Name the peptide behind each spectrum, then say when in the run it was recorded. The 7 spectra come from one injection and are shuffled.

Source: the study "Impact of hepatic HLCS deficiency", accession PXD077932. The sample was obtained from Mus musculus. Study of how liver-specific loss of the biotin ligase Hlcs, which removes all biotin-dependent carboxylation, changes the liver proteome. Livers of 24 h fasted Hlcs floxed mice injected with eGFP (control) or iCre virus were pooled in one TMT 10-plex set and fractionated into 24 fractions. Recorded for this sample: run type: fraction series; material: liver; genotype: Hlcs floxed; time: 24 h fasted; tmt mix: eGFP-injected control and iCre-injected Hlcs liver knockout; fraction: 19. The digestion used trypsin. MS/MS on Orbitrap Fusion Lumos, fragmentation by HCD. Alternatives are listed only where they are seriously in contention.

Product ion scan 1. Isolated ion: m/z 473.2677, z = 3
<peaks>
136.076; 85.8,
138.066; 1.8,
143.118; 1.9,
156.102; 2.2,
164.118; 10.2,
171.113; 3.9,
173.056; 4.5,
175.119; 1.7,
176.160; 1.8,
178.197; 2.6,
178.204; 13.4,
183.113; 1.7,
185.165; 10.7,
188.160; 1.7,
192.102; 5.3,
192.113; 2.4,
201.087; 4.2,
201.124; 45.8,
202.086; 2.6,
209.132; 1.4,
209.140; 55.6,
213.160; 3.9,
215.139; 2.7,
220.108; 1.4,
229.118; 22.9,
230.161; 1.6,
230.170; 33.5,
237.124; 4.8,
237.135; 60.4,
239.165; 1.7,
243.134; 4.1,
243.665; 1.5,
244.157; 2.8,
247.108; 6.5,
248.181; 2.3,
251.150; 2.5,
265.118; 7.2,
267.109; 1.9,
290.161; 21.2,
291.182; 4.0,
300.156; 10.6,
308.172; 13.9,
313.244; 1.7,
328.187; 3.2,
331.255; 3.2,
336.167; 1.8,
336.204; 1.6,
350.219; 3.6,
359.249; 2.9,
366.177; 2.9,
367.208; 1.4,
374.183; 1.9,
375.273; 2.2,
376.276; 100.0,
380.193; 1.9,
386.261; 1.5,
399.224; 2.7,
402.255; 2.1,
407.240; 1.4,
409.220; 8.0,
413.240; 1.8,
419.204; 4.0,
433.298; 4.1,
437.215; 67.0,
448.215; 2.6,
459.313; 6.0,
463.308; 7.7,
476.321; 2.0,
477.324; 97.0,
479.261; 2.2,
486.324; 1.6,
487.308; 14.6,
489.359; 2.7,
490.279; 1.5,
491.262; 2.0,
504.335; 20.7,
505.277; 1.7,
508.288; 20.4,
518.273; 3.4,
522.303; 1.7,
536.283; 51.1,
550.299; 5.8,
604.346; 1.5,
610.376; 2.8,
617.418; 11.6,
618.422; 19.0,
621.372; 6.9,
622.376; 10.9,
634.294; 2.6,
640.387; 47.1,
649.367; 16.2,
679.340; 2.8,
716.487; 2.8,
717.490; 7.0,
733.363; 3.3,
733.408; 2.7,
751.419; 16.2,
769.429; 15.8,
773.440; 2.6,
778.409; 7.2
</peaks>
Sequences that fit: {"HVAEVLEYTK[+229.1629]": "high, 99%"}
Ions assigned:
376.276 y_1
477.324 y_2
239.165 y_2^2
640.387 y_3
769.429 y_4
237.135 b_2
308.172 b_3
437.215 b_4
536.283 b_5
649.367 b_6
778.409 b_7
359.249 y_1-NH3
459.313 y_2-H2O
230.161 y_2-H2O^2
622.376 y_3-H2O
751.419 y_4-H2O
290.161 b_3-H2O
419.204 b_4-H2O
518.273 b_5-H2O
209.140 a_2
409.220 a_4
508.288 a_5
621.372 a_6
143.118 internal-VA-CO
171.113 internal-VA
185.165 internal-VL-CO
201.087 internal-AE
201.124 internal-EV-CO
213.160 internal-VL
215.139 internal-LE-CO
229.118 internal-EV
237.124 internal-YT-CO
243.134 internal-LE
247.108 internal-YT-H2O
265.118 internal-YT
300.156 internal-VAE
399.224 internal-VAEV
413.240 internal-AEVL
136.076 imm(Y)
230.170 tag ion
Eluted at 43.1 min

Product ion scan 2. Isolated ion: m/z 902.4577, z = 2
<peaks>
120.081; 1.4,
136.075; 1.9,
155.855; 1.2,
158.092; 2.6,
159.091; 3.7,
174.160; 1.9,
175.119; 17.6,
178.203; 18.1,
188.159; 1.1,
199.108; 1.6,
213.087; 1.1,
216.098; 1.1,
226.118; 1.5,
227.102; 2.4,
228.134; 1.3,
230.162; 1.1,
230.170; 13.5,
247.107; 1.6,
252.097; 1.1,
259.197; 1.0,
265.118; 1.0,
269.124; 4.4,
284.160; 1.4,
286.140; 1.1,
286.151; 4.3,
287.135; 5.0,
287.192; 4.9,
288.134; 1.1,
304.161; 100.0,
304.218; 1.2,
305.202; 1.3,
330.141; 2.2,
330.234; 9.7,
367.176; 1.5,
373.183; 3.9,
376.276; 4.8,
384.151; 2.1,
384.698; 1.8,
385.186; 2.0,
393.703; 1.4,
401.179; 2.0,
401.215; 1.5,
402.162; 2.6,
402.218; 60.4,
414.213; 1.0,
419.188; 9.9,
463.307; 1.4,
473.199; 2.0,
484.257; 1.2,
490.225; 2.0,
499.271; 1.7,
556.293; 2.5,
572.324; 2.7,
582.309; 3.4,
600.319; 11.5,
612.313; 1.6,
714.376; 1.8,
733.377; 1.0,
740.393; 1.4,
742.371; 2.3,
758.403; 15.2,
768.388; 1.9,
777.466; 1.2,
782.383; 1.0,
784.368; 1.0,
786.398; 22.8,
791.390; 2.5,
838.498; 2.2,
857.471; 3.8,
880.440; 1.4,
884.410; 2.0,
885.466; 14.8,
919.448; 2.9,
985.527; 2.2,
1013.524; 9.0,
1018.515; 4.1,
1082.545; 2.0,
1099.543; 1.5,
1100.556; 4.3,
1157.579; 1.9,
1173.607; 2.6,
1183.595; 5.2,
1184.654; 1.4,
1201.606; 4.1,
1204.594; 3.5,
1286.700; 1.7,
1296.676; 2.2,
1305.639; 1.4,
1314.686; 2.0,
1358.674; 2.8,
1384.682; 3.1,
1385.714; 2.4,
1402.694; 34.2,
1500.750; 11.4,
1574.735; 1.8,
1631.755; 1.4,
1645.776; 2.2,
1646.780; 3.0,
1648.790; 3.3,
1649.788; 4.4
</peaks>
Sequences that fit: {"[+229.1629]-GDPTWVQSTIAN[+0.9840]ER": "high, 99%"}
Ions assigned:
175.119 y_1
304.161 y_2
419.188 y_3
490.225 y_4
791.390 y_7
919.448 y_8
1018.515 y_9
1204.594 y_10
1305.639 y_11
1402.694 y_12
287.192 b_1
402.218 b_2
499.271 b_3
600.319 b_4
786.398 b_5
885.466 b_6
1013.524 b_7
1100.556 b_8
1201.606 b_9
1314.686 b_10
1385.714 b_11
1500.750 b_12
158.092 y_1-NH3
286.151 y_2-H2O
287.135 y_2-NH3
401.179 y_3-H2O
402.162 y_3-NH3
473.199 y_4-NH3
1384.682 y_12-H2O
582.309 b_4-H2O
768.388 b_5-H2O
1082.545 b_8-H2O
1183.595 b_9-H2O
1296.676 b_10-H2O
259.197 a_1
572.324 a_4
758.403 a_5
857.471 a_6
985.527 a_7
1173.607 a_9
1286.700 a_10
199.108 internal-PT
213.087 internal-DP
216.098 internal-QS
228.134 internal-VQ
288.134 internal-TW
367.176 internal-PTW-H2O
385.186 internal-PTW
414.213 internal-WVQ
484.257 internal-PTWV
612.313 internal-PTWVQ
159.091 imm(W)
230.170 tag ion
Eluted at 56.0 min

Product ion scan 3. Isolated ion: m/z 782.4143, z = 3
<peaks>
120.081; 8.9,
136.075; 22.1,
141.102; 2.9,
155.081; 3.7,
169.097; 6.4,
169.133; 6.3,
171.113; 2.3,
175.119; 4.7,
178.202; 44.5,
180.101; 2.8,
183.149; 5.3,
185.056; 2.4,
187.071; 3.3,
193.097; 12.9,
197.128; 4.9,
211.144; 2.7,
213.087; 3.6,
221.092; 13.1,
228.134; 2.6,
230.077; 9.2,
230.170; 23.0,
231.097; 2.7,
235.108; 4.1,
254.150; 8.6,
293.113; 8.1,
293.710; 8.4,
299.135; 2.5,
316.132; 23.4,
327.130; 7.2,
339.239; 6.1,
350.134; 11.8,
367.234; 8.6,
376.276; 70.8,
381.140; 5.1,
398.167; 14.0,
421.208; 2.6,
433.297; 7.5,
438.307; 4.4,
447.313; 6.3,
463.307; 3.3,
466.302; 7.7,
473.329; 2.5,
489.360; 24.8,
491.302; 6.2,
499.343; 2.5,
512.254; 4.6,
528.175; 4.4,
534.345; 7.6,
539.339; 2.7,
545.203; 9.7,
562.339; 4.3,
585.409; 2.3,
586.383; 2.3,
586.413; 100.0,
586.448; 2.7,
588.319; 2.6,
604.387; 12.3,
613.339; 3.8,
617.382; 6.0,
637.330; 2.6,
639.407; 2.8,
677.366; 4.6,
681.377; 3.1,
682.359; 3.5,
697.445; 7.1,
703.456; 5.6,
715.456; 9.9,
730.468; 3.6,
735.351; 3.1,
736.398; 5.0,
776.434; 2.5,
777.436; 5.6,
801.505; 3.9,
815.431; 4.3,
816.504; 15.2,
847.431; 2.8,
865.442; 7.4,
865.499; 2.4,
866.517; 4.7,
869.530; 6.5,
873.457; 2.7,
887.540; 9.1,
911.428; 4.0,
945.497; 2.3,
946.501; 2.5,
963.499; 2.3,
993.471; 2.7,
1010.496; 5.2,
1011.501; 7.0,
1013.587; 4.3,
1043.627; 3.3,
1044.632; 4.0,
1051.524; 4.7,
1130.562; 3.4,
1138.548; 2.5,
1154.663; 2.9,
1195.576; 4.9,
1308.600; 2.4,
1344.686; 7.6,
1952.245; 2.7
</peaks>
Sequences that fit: {"DNPAM[+15.9949]PVGLVYEGVATEPLK[+229.1629]": "high, 99%"}
Ions assigned:
376.276 y_1
489.360 y_2
586.413 y_3
293.710 y_3^2
715.456 y_4
816.504 y_5
887.540 y_6
1043.627 y_8
230.077 b_2
327.130 b_3
398.167 b_4
545.203 b_5
911.428 b_9
1010.496 b_10
697.445 y_4-H2O
869.530 y_6-H2O
1154.663 y_9-H2O
381.140 b_4-NH3
528.175 b_5-NH3
847.431 b_9-CH4SO
946.501 b_10-CH4SO
993.471 b_10-NH3
299.135 a_3
141.102 internal-PA-CO
169.097 internal-PA
169.133 internal-PV-CO
171.113 internal-GL
183.149 internal-PL-CO
187.071 internal-EG
197.128 internal-PV
211.144 internal-PL
213.087 internal-TE-H2O
228.134 internal-GVA
231.097 internal-TE
254.150 internal-PVG
293.113 internal-YE
316.132 internal-PAM[+15.9949]
350.134 internal-YEG
367.234 internal-PVGL
466.302 internal-PVGLV
512.254 internal-PAM[+15.9949]PV
136.075 imm(Y)
230.170 tag ion
1044.632 y_8 13C
Eluted at 64.5 min

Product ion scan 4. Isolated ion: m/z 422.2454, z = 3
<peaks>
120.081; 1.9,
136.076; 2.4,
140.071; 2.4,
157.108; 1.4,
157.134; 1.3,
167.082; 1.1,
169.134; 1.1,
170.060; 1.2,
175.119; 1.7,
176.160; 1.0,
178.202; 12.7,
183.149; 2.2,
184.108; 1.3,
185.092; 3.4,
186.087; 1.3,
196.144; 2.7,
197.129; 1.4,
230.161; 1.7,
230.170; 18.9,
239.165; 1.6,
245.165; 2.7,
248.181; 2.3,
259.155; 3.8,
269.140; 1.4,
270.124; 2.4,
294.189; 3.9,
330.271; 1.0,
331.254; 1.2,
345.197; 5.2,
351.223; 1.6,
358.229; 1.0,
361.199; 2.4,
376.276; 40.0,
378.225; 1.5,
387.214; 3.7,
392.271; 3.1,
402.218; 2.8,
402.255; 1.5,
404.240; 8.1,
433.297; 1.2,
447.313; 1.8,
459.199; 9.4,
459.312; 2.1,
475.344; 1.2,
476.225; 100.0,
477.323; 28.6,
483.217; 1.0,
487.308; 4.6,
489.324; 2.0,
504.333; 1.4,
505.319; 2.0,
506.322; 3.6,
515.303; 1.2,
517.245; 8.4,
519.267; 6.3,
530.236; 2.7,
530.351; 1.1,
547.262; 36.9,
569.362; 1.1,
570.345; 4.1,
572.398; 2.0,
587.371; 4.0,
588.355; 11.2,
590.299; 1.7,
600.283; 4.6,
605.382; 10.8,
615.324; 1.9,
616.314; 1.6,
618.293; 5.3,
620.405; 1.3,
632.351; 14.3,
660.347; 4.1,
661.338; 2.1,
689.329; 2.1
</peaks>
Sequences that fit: {"RFGDAIQTK[+229.1629]": "high, 99%"}
Ions assigned:
376.276 y_1
477.323 y_2
239.165 y_2^2
605.382 y_3
361.199 b_3
476.225 b_4
547.262 b_5
660.347 b_6
459.312 y_2-H2O
230.161 y_2-H2O^2
587.371 y_3-H2O
588.355 y_3-NH3
294.189 y_3-H2O^2
351.223 y_4-NH3^2
459.199 b_4-NH3
530.236 b_5-NH3
519.267 a_5
632.351 a_6
120.081 imm(F)
230.170 tag ion
Eluted at 33.9 min

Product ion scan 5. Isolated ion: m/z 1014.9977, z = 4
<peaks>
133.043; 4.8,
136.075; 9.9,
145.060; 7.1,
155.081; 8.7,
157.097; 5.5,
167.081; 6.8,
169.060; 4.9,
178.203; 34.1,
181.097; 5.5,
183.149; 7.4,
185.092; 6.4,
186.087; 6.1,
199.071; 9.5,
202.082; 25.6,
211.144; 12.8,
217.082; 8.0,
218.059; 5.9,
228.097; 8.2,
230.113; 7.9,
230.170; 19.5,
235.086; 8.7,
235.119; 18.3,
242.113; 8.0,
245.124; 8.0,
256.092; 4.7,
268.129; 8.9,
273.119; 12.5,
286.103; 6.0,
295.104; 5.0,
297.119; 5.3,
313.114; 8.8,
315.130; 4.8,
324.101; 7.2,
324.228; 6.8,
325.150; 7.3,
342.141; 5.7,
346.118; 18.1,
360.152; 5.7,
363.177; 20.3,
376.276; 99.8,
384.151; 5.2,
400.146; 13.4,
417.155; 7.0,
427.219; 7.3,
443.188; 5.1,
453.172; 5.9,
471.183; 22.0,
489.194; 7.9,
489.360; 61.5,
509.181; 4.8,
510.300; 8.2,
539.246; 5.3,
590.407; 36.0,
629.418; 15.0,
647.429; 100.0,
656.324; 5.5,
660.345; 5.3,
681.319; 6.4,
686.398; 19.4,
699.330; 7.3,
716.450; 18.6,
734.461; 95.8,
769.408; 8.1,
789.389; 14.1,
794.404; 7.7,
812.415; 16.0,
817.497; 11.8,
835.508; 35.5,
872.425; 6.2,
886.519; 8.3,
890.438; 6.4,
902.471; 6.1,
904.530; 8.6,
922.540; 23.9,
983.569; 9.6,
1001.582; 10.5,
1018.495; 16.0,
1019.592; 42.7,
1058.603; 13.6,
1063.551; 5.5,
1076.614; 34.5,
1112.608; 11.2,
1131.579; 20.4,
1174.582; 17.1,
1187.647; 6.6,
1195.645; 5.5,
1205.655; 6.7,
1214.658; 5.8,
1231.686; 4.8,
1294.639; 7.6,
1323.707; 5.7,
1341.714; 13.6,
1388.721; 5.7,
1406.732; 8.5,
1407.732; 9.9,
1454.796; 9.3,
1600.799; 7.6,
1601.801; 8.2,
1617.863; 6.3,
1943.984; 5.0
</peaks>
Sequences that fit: {"SGGASEPLLPHQPSLETQLYC[+57.0215]GQAEGGSEGPSTSGTLK[+229.1629]": "high, 99%"}
Ions assigned:
376.276 y_1
489.360 y_2
590.407 y_3
647.429 y_4
734.461 y_5
835.508 y_6
922.540 y_7
1019.592 y_8
510.300 y_8^2
1076.614 y_9
1205.655 y_10
1406.732 y_13
145.060 b_2
202.082 b_3
273.119 b_4
360.152 b_5
489.194 b_6
699.330 b_8
812.415 b_9
1174.582 b_12
1600.799 b_16
629.418 y_4-H2O
716.450 y_5-H2O
817.497 y_6-H2O
904.530 y_7-H2O
1001.582 y_8-H2O
1058.603 y_9-H2O
1187.647 y_10-H2O
1388.721 y_13-H2O
342.141 b_5-H2O
471.183 b_6-H2O
681.319 b_8-H2O
794.404 b_9-H2O
245.124 a_4
155.081 internal-GP
157.097 internal-PS-CO
167.081 internal-PS-H2O
183.149 internal-PL-CO
185.092 internal-PS
186.087 internal-GQ
199.071 internal-SE-H2O
211.144 internal-PL
217.082 internal-SE
218.059 internal-C[+57.0215]G
230.113 internal-TQ
235.119 internal-PH
242.113 internal-GPS
315.130 internal-AEGG
324.101 internal-YC[+57.0215]
324.228 internal-PLL
346.118 internal-C[+57.0215]GQ
363.177 internal-PHQ
417.155 internal-C[+57.0215]GQA
427.219 internal-SEPL
509.181 internal-YC[+57.0215]GQ
656.324 internal-PSLETQ
660.345 internal-PHQPSL
686.398 internal-PLLPHQ
133.043 imm(C(cam))
136.075 imm(Y)
230.170 tag ion
1407.732 y_13 13C
1601.801 b_16 13C
Eluted at 59.0 min

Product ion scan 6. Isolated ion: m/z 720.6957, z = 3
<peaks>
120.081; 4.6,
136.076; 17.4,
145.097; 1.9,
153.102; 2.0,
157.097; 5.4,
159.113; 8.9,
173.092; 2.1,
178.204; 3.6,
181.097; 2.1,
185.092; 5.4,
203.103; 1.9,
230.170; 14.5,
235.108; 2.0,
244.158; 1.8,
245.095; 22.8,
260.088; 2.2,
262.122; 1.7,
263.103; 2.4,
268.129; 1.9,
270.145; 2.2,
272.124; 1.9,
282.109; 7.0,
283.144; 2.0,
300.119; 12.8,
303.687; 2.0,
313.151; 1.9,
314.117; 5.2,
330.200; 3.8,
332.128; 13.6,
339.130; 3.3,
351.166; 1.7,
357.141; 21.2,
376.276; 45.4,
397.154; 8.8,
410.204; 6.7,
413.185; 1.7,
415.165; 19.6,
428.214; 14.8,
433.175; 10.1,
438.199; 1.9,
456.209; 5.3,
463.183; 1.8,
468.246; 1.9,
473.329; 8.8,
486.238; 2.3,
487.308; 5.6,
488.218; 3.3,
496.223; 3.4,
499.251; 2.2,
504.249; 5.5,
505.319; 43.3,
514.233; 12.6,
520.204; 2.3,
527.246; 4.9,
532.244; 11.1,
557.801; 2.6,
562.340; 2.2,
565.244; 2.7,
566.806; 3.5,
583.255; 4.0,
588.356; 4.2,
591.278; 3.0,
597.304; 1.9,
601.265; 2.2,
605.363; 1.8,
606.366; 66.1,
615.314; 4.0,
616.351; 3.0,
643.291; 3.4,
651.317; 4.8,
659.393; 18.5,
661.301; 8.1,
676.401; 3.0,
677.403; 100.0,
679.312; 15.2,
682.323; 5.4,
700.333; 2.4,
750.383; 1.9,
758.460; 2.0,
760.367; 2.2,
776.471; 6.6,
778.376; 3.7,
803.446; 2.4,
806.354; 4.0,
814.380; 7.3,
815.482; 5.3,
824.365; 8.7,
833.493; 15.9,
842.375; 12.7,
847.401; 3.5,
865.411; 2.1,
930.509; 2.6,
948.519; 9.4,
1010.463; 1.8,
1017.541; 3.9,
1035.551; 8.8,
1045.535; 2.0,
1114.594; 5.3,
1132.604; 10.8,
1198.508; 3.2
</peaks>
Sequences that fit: {"SVPM[+15.9949]STVFYPSDGVATEK[+229.1629]": "fairly high, 90%"}
Ions assigned:
376.276 y_1
505.319 y_2
606.366 y_3
303.687 y_3^2
677.403 y_4
776.471 y_5
833.493 y_6
948.519 y_7
1035.551 y_8
1132.604 y_9
566.806 y_9^2
865.411 b_8
487.308 y_2-H2O
244.158 y_2-H2O^2
588.356 y_3-H2O
659.393 y_4-H2O
330.200 y_4-H2O^2
758.460 y_5-H2O
815.482 y_6-H2O
930.509 y_7-H2O
1017.541 y_8-H2O
1114.594 y_9-H2O
557.801 y_9-H2O^2
413.185 b_4-H2O
601.265 b_6-H2O
700.333 b_7-H2O
847.401 b_8-H2O
1010.463 b_9-H2O
159.113 a_2
145.097 internal-AT-CO
157.097 internal-GV
173.092 internal-AT
185.092 internal-PS
245.095 internal-PM[+15.9949]
260.088 internal-SDG
272.124 internal-DGV
282.109 internal-PSD-H2O
300.119 internal-PSD
314.117 internal-PM[+15.9949]S-H2O
332.128 internal-PM[+15.9949]S
357.141 internal-PSDG
433.175 internal-PM[+15.9949]ST
456.209 internal-PSDGV
463.183 internal-YPSD
527.246 internal-PSDGVA
532.244 internal-PM[+15.9949]STV
679.312 internal-PM[+15.9949]STVF
120.081 imm(F)
136.076 imm(Y)
230.170 tag ion
Eluted at 55.3 min

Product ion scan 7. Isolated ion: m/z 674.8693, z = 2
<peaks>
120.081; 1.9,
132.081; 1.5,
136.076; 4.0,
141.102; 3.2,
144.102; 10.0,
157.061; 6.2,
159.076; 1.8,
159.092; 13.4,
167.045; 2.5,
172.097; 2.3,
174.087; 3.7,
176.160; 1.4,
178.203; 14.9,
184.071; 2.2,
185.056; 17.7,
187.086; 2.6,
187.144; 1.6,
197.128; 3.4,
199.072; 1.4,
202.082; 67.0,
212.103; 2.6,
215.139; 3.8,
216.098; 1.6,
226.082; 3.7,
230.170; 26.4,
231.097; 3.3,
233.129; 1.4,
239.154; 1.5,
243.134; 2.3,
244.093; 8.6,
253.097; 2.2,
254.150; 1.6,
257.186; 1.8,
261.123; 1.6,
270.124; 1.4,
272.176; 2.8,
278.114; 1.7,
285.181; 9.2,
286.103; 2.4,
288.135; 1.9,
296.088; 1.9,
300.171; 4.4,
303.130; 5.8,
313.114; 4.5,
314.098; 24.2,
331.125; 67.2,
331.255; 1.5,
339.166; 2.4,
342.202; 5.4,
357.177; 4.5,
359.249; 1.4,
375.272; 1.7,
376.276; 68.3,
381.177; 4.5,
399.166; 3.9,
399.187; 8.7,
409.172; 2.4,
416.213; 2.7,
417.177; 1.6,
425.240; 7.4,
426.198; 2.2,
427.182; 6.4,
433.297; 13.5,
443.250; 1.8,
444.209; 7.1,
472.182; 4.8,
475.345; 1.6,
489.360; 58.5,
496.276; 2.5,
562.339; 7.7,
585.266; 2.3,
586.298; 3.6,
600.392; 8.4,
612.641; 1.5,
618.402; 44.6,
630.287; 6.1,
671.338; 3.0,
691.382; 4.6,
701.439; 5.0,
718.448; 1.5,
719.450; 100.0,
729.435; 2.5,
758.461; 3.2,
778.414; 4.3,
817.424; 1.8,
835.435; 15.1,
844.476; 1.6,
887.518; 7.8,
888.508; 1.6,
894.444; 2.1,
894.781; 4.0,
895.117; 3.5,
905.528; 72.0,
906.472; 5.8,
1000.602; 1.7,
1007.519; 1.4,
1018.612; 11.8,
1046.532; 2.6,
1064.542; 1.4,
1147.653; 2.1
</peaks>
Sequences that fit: {"SNELWTEIK[+229.1629]": "high, 99%"}
Ions assigned:
376.276 y_1
489.360 y_2
618.402 y_3
719.450 y_4
905.528 y_5
1018.612 y_6
1147.653 y_7
202.082 b_2
331.125 b_3
444.209 b_4
630.287 b_5
359.249 y_1-NH3
600.392 y_3-H2O
701.439 y_4-H2O
887.518 y_5-H2O
888.508 y_5-NH3
1000.602 y_6-H2O
184.071 b_2-H2O
185.056 b_2-NH3
313.114 b_3-H2O
314.098 b_3-NH3
426.198 b_4-H2O
427.182 b_4-NH3
174.087 a_2
303.130 a_3
416.213 a_4
215.139 internal-EL-CO
216.098 internal-NE-CO
226.082 internal-NE-H2O
231.097 internal-TE
243.134 internal-EL
244.093 internal-NE
270.124 internal-WT-H2O
272.176 internal-LW-CO
288.135 internal-WT
300.171 internal-LW
339.166 internal-NEL-H2O
357.177 internal-NEL
399.166 internal-WTE-H2O
417.177 internal-WTE
159.092 imm(W)
230.170 tag ion
Eluted at 59.6 min